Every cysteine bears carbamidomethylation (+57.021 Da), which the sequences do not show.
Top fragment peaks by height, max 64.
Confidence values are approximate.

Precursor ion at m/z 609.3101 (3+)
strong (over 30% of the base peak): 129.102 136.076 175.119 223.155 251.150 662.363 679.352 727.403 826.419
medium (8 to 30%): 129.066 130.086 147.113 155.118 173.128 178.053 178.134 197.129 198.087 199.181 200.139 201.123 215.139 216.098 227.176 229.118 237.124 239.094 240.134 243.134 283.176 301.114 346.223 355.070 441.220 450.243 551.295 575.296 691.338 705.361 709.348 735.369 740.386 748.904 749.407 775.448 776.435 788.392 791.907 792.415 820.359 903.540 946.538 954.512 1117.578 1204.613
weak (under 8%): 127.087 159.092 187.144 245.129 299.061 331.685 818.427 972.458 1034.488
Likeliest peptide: HLLEESYKFQTFQR
Match probability: 0.99
Modified residues: none | Error: -4.1 ppm | Residues whose order the peaks leave open: H1-L2, L3-E5, F12-Q13
Fragment ions: 136.076 (imm Y), 175.119 (y1), 223.155 (a2), 251.150 (b2), 346.223 (b3-18), 450.243 (y3), 551.295 (y4), 679.352 (y5), 691.338 (b6-18), 709.348 (b6), 788.392 (y12(2+)), 826.419 (y6), 954.512 (y7), 1117.578 (y8), 1204.613 (y9)

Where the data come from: The specimen is from Dreissena polymorpha. The proteins were cleaved with trypsin. Instrument: Q Exactive HF.